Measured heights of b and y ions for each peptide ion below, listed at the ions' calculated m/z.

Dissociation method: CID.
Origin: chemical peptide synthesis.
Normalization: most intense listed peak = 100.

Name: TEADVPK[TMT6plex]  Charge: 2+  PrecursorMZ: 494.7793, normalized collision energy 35
```text
231.098	4 b2
302.135	3 b3
376.276	2 y1
417.162	6 b4
473.328	100 y2
516.230	48 b5
572.397	4 y3
687.424	3 y4
758.461	7 y5
```

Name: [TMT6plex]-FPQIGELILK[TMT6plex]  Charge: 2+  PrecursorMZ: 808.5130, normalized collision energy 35
```text
376.276	27 y1
377.239	46 b1
474.291	4 b2
489.360	32 y2
507.842	1 y7++
602.350	27 b3
715.434	38 b4
772.456	5 b5
844.570	7 y5
901.592	57 y6
1014.582	30 b7
1127.666	16 b8
1142.735	3 y8
1239.787	100 y9
1240.750	58 b9
```

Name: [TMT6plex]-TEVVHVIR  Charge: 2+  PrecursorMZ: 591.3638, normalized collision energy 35
```text
175.119	14 y1
288.203	32 y2
331.218	8 b1
361.737	2 y6++
387.271	6 y3
398.232	100 b5++
426.259	1 y7++
447.766	46 b6++
460.260	26 b2
504.308	17 b7++
524.330	15 y4
559.329	68 b3
623.399	13 y5
658.397	56 b4
722.467	29 y6
795.456	30 b5
851.510	19 y7
894.525	45 b6
1007.609	34 b7
```

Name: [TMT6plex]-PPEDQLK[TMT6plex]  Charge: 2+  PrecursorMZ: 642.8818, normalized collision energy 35
```text
376.276	29 y1
424.276	1 b2
479.774	2 y6++
489.360	13 y2
553.318	16 b3
617.418	80 y3
668.345	100 b4
732.445	15 y4
796.404	8 b5
861.488	3 y5
909.488	10 b6
958.541	26 y6
```

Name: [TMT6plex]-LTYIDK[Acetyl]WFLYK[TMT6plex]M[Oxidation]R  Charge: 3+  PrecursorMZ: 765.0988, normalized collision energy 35
```text
343.254	11 b1
444.302	6 b2
478.283	2 y5++
503.295	6 b6++
551.818	4 y6++
596.334	10 b7++
607.365	9 b3
644.857	3 y7++
669.868	9 b8++
679.412	3 y3
720.449	24 b4
726.410	4 b9++
729.910	65 y8++
787.424	3 y9++
807.942	1 b10++
835.476	100 b5
842.476	7 y4
843.966	4 y10++
925.497	6 y11++
955.560	4 y5
976.021	23 y12++
986.571	15 b11++
1005.582	27 b6
1060.089	13 b12++
1102.628	3 y6
1191.661	7 b7
1288.707	2 y7
1338.729	3 b8
1451.814	2 b9
```

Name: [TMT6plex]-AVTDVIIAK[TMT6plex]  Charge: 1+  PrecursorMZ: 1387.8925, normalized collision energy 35
```text
400.276	2 b2
447.313	13 y2
501.323	4 b3
560.397	19 y3
616.350	88 b4
673.481	14 y4
715.419	71 b5
772.549	33 y5
828.503	100 b6
887.576	7 y6
941.587	80 b7
988.624	13 y7
1012.624	52 b8
1087.692	11 y8
```